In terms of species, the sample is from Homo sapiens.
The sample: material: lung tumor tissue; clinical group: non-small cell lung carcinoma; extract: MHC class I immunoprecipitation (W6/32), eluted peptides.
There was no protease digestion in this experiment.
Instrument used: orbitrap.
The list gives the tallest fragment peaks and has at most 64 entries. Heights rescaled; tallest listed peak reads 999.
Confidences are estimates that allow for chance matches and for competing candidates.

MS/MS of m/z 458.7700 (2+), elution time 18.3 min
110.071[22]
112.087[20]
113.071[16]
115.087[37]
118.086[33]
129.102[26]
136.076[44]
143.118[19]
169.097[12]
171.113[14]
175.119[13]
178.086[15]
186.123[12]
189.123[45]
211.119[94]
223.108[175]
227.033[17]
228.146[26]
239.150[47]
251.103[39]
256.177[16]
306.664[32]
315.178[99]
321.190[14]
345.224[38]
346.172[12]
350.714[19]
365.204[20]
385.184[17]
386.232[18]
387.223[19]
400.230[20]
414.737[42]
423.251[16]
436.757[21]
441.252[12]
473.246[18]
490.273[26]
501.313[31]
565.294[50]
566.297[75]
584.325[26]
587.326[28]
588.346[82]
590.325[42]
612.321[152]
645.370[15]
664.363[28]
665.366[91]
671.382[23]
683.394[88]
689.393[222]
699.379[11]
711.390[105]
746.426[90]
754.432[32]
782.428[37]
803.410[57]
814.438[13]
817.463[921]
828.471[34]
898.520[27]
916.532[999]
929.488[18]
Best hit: ARTSGRVAV - 0.99
PTMs: none; Precursor mass error: +0.5 ppm; Taxon: Homo sapiens; Precursor neutral mass: 915.525 Da; Order not fixed by the main ion series: none
What each peak is: 916.53: parent; 689.39: y7; 612.32: b6-NH3; 711.39: b7-NH3; 315.18: b6++; 211.12: b2-NH3; 588.35: y6; 189.12: y2; 414.74: y8-NH3++; 782.43: b8-NH3; 828.47: y8-NH3; 118.09: y1; 306.66: b6-NH3++; 501.31: y5; 228.15: b2; 671.38: y7-H2O; 400.23: b8++; 112.09: Imm-R-NH3; 473.25: b5; 423.25: y8++; 171.11: y2-H2O